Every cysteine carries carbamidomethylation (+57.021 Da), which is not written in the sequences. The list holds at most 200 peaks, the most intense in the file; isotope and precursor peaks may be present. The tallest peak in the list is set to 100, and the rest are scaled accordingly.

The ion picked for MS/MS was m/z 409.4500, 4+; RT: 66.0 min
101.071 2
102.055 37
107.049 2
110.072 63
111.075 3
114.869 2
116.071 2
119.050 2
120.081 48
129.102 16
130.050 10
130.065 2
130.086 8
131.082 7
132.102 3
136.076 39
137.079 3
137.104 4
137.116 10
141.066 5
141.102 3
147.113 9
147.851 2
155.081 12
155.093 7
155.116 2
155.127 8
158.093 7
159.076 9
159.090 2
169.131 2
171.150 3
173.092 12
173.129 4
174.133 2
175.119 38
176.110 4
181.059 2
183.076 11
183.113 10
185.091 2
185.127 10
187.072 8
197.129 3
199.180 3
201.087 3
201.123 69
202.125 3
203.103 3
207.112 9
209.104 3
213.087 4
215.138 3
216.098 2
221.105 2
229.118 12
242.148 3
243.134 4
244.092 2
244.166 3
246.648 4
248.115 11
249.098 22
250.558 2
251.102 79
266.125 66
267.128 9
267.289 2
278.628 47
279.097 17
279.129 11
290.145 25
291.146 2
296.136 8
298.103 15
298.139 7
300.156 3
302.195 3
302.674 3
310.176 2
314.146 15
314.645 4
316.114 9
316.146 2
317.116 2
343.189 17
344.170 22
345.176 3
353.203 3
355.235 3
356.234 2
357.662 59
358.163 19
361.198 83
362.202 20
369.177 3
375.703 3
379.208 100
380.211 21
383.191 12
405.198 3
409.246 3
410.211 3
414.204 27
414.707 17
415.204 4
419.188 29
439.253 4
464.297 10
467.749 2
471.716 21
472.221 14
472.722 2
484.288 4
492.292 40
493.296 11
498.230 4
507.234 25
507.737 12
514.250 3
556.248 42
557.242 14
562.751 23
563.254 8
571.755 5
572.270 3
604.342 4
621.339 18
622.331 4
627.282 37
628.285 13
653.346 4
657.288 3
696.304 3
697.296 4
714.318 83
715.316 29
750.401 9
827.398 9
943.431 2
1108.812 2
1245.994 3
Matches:
  HQLLEADISAHEDR via the M+1 peak (90%)
Elemental formula: C68H108N22O25
Matched intensity: 73%
From protein: Spectrin alpha chain, non-erythrocytic 1 (SPTAN1, Q13813)
Residues: 1700-1713
Protein's organism: Homo sapiens
Order taken from the database: H1-Q2
Fragment assignments:
379.21  b3
714.32  y6
361.20  b3-H2O
201.12  internal IS
266.13  b2
110.07  imm(H)
357.66  y6²⁺
278.63  y4²⁺
556.25  y4
492.29  b4
175.12  y1
102.06  imm(E)
627.28  y5
419.19  y3
715.32  y6 13C
414.20  y7²⁺
507.23  y9²⁺
290.15  y2
562.75  y10-H2O²⁺
249.10  b2-NH3
380.21  b3 13C
471.72  y8²⁺
362.20  b3-H2O 13C
358.16  y6²⁺ 13C
621.34  b5
414.71  y7²⁺ 13C
298.10  internal EAD-H2O
314.15  y5²⁺
472.22  y8²⁺ 13C
628.29  y5 13C
173.09  internal EA-CO
507.74  y9²⁺ 13C
229.12  internal DI
493.30  b4 13C
248.12  b2-H2O
279.13  y4²⁺ 13C
183.08  internal EA-H2O
464.30  a4
183.11  internal IS-H2O
827.40  y7
267.13  b2 13C
316.11  internal EAD
159.08  internal SA
563.25  y10-H2O²⁺ 13C
187.07  internal AD
296.14  internal SAH
158.09  y1-NH3
131.08  internal SA-CO
571.76  y10²⁺
141.07  internal SA-H2O
173.13  internal IS-CO
415.20  y7²⁺ 13C2
498.23  y9-H2O²⁺
243.13  internal LE
246.65  b4²⁺
314.65  y5²⁺ 13C
697.30  y6-NH3
355.24  internal QLL
201.09  internal EA
215.14  internal LE-CO
696.30  y6-H2O
405.20  y7-H2O²⁺
209.10  internal AH
300.16  internal ADI
202.13  internal IS 13C
242.15  internal QL
111.08  imm(H) 13C
317.12  internal EAD 13C
472.72  y8²⁺ 13C2
291.15  y2 13C
101.07  imm(Q)

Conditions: Sampled organism(s): Homo sapiens. The proteins were cleaved with trypsin. Fragmentation was done with HCD.